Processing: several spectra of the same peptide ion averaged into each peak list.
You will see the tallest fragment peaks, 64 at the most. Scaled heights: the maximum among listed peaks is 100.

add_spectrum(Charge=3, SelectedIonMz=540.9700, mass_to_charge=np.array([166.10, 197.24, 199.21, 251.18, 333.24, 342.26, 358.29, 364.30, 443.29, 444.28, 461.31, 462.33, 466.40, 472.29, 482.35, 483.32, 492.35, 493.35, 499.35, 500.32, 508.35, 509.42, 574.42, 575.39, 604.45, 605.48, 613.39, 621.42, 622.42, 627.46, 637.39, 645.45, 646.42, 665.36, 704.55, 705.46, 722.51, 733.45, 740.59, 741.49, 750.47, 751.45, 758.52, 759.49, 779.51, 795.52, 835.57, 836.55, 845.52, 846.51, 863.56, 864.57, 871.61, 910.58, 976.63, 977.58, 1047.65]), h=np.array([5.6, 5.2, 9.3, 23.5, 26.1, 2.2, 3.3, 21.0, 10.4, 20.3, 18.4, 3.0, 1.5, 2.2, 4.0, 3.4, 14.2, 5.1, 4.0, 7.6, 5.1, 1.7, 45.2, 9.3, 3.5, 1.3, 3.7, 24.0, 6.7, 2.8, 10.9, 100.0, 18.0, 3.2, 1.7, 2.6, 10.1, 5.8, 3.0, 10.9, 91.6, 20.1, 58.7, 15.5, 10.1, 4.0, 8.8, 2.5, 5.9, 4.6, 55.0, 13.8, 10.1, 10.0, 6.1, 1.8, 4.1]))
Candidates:
1. IHLQEEIIALQGEK	secure
Modified residues: none; Monoisotopic mass: 1619.8883 Da; Explained intensity: 85%; Order taken from the database: I1-H2, G12-K14
Marked peaks: 251.18 -> b2; 333.24 -> y3; 364.30 -> b3; 443.29 -> y4-H2O; 444.28 -> y4-NH3; 461.31 -> y4; 462.33 -> y4 isotope; 492.35 -> b4; 493.35 -> b4 isotope; 574.42 -> y5; 575.39 -> y5 isotope; 604.45 -> b5-NH3; 605.48 -> b5-NH3 isotope; 621.42 -> b5; 622.42 -> b5 isotope; 627.46 -> y6-H2O; 645.45 -> y6; 646.42 -> y6 isotope; 722.51 -> a6; 733.45 -> b6-NH3; 740.59 -> y7-H2O; 741.49 -> y7-NH3; 750.47 -> b6; 751.45 -> b6 isotope; 758.52 -> y7; 759.49 -> y7 isotope; 845.52 -> b7-H2O; 863.56 -> b7; 864.57 -> b7 isotope; 871.61 -> y8; 976.63 -> b8; 977.58 -> b8 isotope; 1047.65 -> b9

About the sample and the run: The sample was taken from Zea mays. The fragmentation method was HCD. Fragment m/z values are accurate only to about 0.5.